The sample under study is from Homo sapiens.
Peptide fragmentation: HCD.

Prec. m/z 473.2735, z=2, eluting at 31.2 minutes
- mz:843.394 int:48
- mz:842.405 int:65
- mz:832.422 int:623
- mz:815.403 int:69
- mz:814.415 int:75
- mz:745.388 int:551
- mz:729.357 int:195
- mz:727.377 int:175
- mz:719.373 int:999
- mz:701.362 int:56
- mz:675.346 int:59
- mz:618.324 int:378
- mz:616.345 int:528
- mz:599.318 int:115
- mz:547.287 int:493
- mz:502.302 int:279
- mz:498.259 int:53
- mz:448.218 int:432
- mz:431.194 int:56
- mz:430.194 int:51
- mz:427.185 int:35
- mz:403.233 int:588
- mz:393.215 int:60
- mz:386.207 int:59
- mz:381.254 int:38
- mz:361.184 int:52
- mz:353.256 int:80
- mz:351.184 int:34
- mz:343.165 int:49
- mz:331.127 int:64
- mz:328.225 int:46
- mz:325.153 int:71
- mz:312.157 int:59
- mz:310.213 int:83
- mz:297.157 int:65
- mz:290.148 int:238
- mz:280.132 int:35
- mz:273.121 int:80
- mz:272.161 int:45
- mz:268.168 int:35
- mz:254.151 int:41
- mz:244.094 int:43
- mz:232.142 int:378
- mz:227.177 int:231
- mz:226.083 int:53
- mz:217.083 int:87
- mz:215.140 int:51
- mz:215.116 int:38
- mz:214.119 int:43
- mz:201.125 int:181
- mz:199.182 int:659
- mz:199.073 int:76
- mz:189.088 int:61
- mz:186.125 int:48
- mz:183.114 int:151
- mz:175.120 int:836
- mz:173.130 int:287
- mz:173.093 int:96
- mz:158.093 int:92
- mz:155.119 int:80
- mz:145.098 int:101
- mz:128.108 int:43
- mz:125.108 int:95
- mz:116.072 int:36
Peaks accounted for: 175.120 is y1, 232.142 is y2, 361.184 is y3, 448.218 is y4, 547.287 is y5, 618.324 is y6, 719.373 is y7, 227.177 is b2, 328.225 is b3, 158.093 is y1-NH3, 215.116 is y2-NH3, 431.194 is y4-NH3, 701.362 is y7-H2O, 351.184 is y7-H2O++, 310.213 is b3-H2O, 381.254 is b4-H2O, 199.182 is a2, 145.098 is internal-TA-CO, 173.093 is internal-TA, 189.088 is internal-SE-CO, 199.073 is internal-SE-H2O, 215.140 is internal-LT, 217.083 is internal-SE, 254.151 is internal-TAV-H2O, 272.161 is internal-TAV
Candidate: LLTAVSEGR 0.99
Formula: C40H72N12O14
Monoisotopic mass: 944.5291 Da
Protein match: Multifunctional protein CAD (CAD, P27708)
Taxon: Homo sapiens
Neutral mass: 944.532 Da
Stretches of unproven order: none